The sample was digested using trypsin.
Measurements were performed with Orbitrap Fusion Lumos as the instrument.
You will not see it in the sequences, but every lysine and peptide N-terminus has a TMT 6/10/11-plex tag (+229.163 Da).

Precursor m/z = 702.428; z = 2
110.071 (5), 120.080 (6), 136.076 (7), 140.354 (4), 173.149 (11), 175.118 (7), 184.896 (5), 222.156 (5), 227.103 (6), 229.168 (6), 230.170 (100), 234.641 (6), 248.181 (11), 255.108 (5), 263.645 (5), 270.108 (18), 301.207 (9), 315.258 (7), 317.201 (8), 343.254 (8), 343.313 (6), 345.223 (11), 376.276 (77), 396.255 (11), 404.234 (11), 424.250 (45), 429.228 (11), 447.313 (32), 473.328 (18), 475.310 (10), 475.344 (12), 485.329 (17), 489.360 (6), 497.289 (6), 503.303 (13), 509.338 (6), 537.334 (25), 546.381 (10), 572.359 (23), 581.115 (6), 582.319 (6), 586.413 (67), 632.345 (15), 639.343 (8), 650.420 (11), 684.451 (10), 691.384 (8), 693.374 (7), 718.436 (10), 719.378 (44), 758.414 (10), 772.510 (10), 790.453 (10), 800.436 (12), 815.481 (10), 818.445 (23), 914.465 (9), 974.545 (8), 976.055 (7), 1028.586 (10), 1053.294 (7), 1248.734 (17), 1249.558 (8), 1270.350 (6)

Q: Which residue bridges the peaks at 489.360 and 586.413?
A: The interval measures 97.053 and matches proline (P), residue mass 97.053.

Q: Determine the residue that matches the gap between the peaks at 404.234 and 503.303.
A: The two peaks differ by 99.069; this matches valine (V), residue mass 99.068.

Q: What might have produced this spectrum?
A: SSVESVPIK, probability 99%

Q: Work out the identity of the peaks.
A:
mz,ion
230.170,tag ion
317.201,b1
376.276,y1
404.234,b2
475.310,a3
489.360,y2
503.303,b3
586.413,y3
632.345,b4
691.384,a5
719.378,b5
772.510,y5
790.453,a6
800.436,b6-H2O
818.445,b6
1028.586,b8

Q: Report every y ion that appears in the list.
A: y1, y2, y3 and y5.